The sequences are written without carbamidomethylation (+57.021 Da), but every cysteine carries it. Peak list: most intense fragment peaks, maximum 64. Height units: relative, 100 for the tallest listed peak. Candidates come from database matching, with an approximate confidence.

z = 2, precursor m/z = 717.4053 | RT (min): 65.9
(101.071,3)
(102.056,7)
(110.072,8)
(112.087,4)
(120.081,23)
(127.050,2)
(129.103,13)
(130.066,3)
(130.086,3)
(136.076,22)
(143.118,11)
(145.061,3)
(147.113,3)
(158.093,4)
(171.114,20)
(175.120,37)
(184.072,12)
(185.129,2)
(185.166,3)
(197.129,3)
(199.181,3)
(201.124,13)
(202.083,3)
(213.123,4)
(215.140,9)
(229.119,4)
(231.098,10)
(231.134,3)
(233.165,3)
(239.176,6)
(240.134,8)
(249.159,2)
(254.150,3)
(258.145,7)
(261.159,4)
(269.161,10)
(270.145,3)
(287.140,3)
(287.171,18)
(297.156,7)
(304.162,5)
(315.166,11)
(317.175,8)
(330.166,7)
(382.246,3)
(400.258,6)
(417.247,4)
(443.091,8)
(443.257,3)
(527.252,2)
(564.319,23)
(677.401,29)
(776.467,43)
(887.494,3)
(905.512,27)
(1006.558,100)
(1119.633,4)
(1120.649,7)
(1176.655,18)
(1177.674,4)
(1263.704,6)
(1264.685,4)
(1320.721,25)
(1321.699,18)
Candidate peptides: {"IGSGLTEVLFIER": "99%"}
Formula: C65H108N16O20 | Theoretical neutral mass: 1432.7926 Da | Matched intensity: 77% | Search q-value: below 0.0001 | Precursor neutral mass: 1432.796 Da | Stretches of unproven order: none
Assigned peaks: 1006.558 y8, 776.467 y6, 175.120 y1, 677.401 y5, 905.512 y7, 1320.721 y12, 564.319 y4, 120.081 Imm-F, 171.114 b2, 287.171 a4, 1176.655 y10, 201.124 internal EV-CO, 184.072 internal GSG-H2O, 143.118 a2, 315.166 b4, 231.098 internal TE, 215.140 internal LT, 240.134 b3-H2O, 258.145 b3, 330.166 internal TEV, 297.156 b4-H2O, 102.056 Imm-E, 1263.704 y11, 304.162 y2, 417.247 y3, 261.159 internal LF, 1119.633 y9, 112.087 Imm-R-NH3, 158.093 y1-NH3, 229.119 internal EV, 887.494 y7-H2O, 233.165 internal LF-CO, 145.061 internal GS, 202.083 internal GSG, 287.140 y2-NH3, 197.129 internal LT-H2O, 127.050 internal GS-H2O

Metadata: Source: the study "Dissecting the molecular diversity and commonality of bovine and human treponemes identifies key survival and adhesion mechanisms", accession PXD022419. Sample conditions: material: cell pellet. The digest was prepared with trypsin. MS instrument: Q Exactive.